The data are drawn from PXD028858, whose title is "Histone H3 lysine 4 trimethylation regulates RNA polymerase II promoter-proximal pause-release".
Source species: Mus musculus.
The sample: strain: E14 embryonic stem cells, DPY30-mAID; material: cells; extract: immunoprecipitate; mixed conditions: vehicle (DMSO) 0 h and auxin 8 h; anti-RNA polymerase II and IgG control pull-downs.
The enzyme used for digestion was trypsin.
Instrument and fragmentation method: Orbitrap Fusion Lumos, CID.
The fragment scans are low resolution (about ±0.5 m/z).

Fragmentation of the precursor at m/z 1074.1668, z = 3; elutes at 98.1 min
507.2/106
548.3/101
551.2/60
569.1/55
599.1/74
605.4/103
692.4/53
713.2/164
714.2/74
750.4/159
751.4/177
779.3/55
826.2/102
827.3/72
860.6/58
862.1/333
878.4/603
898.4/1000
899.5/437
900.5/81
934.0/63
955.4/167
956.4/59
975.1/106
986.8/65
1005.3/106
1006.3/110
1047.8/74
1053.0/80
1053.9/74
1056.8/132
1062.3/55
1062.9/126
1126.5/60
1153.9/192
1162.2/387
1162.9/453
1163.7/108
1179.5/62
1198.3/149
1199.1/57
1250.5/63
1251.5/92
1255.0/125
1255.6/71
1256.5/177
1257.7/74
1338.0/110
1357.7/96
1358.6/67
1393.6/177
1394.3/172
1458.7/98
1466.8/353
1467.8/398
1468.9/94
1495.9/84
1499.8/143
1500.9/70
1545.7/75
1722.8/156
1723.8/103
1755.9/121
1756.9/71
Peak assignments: 599.1 = y5, 713.2 = y6, 955.4 = y8, 1255.6 = y10, 1162.2 = y21^2+, 1357.7 = y24^2+, 507.2 = b2, 751.4 = b4, 898.4 = b5, 1179.5 = b8, 1250.5 = b9, 1198.3 = b19^2+, 1255.0 = b20^2+, 1393.6 = b22^2+, 1466.8 = b23^2+, 1545.7 = b12-H2O, 714.2 = y6 M+1, 899.5 = b5 M+1, 956.4 = y8 M+1
Proposed sequence: [TMTpro]-SDPFM[Oxidation]PPSASEPLSTTWNELNYM[Oxidation]GGR
Match confidence: 90%
Modified residues: a TMTpro tag on the N-terminus, oxidation on M5 and oxidation on M23; Molecular formula: C134[13C]7H211N33[15N]2O47S2; Theoretical neutral mass: 3219.4814 Da; Bonds covered: 12 of 25; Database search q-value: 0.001; Organism: Mus musculus; Residues the ladder does not order: S1-D2, P3-F4, P6-S8, S10-T16, W17-N18, G24-R26